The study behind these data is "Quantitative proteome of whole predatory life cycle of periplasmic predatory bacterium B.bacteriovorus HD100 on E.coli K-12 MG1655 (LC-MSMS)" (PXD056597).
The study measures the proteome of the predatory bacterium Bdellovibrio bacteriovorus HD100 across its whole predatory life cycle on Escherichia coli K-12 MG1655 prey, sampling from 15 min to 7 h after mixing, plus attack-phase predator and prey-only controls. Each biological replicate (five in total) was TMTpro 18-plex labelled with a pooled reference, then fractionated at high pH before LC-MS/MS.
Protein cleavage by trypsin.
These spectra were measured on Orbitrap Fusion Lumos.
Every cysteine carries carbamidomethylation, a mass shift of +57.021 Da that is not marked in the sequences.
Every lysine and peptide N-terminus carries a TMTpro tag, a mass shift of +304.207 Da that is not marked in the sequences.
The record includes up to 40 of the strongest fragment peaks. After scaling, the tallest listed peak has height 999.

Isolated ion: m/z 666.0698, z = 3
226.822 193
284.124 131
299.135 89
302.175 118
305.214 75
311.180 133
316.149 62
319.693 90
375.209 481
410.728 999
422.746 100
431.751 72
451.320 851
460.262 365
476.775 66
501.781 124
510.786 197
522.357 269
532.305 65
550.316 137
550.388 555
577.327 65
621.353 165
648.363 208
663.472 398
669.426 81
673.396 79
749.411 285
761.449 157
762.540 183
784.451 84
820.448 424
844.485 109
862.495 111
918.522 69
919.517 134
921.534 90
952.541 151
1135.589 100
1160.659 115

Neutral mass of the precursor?
Mass (neutral) 1995.188 Da, computed as (m/z − 1.00728) × 3.

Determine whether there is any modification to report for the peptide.
Negative.

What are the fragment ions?
451.320 y1, 550.388 y2, 663.472 y3, 762.540 y4, 550.316 b3, 621.353 b4, 749.411 b5, 820.448 b6, 919.517 b7, 1135.589 b9, 532.305 b3-H2O, 316.149 VTD internal, 305.214 whole tag

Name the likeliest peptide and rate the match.
* SASAQAVTDVVLVK (confidence 99%)
Another precursor seems to contribute: AGSGALTLGQPNSPGVPADFAK/4 at m/z 666.62, with 522.357 y2, 577.327 b4, 648.363 b5, 669.426 y3, 761.449 b6, 784.451 y4, 862.495 b7, 952.541 y6, 1160.659 b10